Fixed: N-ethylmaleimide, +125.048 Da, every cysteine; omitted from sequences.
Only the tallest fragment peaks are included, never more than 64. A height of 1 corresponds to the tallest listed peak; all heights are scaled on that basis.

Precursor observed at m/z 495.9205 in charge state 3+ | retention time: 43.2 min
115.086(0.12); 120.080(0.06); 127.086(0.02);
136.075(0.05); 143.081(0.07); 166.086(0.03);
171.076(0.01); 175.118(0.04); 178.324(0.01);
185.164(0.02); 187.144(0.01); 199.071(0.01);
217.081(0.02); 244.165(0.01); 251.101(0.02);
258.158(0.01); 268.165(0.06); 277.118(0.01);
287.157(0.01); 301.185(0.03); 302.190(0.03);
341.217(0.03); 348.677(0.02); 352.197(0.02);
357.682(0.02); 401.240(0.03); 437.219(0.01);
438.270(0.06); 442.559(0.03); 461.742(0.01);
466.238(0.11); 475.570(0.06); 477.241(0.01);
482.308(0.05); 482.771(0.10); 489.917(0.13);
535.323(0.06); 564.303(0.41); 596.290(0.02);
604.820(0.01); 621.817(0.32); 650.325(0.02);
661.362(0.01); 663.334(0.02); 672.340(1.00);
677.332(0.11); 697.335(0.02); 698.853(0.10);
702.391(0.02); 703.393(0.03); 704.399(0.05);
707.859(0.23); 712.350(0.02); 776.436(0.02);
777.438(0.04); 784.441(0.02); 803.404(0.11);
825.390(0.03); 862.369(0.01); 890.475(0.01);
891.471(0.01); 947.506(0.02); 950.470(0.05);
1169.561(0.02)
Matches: {"AATDYYYRPPLR": "99%"}
Chemical formula: C69H100N18O19
Calculated monoisotopic mass: 1484.7412 Da
Error: -1.0 ppm
Explained intensity: 66%
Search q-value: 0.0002
Protein's organism: Rhodotorula toruloides
Assigned peaks:
- a2, 115.086
- Imm-Y, 136.075
- b2, 143.081
- y1, 175.118
- internal TD-18, 199.071
- internal TD, 217.081
- y6^2+, 401.240
- y4, 482.308
- y7^2+, 482.771
- p-18^3+, 489.917
- y8^2+, 564.303
- y9^2+, 621.817
- y10-18^2+, 663.334
- y10^2+, 672.340
- y11-18^2+, 698.853
- y11^2+, 707.859
- y6-17, 784.441
- y7-17, 947.506

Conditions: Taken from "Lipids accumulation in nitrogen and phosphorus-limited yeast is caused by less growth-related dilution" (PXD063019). The study's record names Yarrowia lipolytica and Rhodotorula toruloides. Recorded for this sample: strain: IFO0880; material: cells; method: label-free data-dependent acquisition, Orbitrap Fusion Lumos. Enzymatic digestion was performed using trypsin. Fragmentation | HCD.